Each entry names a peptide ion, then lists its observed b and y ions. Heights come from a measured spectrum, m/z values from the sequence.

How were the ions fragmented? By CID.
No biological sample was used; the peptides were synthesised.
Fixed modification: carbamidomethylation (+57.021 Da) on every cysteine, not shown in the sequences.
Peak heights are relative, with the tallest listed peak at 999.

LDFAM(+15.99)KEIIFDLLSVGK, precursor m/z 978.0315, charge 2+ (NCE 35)
303.20:33 = y3|376.19:32 = b3|390.23:105 = y4|447.22:22 = b4|496.29:9 = y9^2+|503.32:52 = y5|539.29:13 = b9^2+|552.84:4 = y10^2+|594.26:62 = b5|612.82:9 = b10^2+|
616.40:213 = y6|617.36:27 = y11^2+|670.33:98 = b11^2+|681.41:24 = y12^2+|722.35:91 = b6|726.88:40 = b12^2+|731.43:124 = y7|754.92:89 = y13^2+|783.42:17 = b13^2+|790.44:89 = y14^2+|
826.93:25 = b14^2+|851.40:128 = b7|863.98:999 = y15^2+|876.47:9 = b15^2+|878.50:302 = y8|904.98:44 = b16^2+|921.49:51 = y16^2+|964.48:165 = b8|991.58:301 = y9|1077.56:150 = b9|
1104.67:269 = y10|1224.63:125 = b10|1233.71:401 = y11|1339.66:176 = b11|1361.80:187 = y12|1452.74:59 = b12|1508.84:47 = y13|1565.83:106 = b13|1579.88:9 = y14|1652.86:34 = b14|
1751.93:40 = b15|1808.95:13 = b16

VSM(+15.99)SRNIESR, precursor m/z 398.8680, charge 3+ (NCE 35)
131.58:7 = y2^2+|175.12:116 = y1|187.11:72 = b2|196.10:6 = y3^2+|252.64:19 = y4^2+|262.15:83 = y2|289.14:69 = b5^2+|334.14:32 = b3|346.16:56 = b6^2+|387.71:294 = y6^2+|
391.19:296 = y3|421.18:32 = b4|431.23:264 = y7^2+|467.23:31 = b8^2+|504.28:58 = y4|504.75:714 = y8^2+|510.74:55 = b9^2+|548.26:999 = y9^2+|618.32:40 = y5|691.32:15 = b6|
804.40:3 = b7|861.45:2 = y7

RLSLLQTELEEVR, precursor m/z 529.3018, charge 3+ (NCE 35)
175.12:134 = y1|179.12:8 = b3^2+|202.12:9 = y3^2+|266.64:15 = y4^2+|270.19:40 = b2|274.19:413 = y2|292.20:81 = b5^2+|323.18:183 = y5^2+|356.23:245 = b6^2+|357.22:29 = b3|
387.70:60 = y6^2+|403.23:363 = y3|406.75:281 = b7^2+|438.23:379 = y7^2+|470.31:248 = b4|471.27:813 = b8^2+|502.26:332 = y8^2+|527.82:1 = b9^2+|532.27:114 = y4|558.80:29 = y9^2+|
583.39:508 = b5|592.34:329 = b10^2+|615.34:38 = y10^2+|645.36:999 = y5|656.86:469 = b11^2+|706.39:630 = b12^2+|711.45:296 = b6|715.40:47 = y12^2+|774.40:205 = y6|812.50:92 = b7|
875.45:255 = y7|941.54:198 = b8|1003.51:16 = y8|1054.63:15 = b9|1116.59:1 = y9|1183.67:1 = b10|1312.71:4 = b11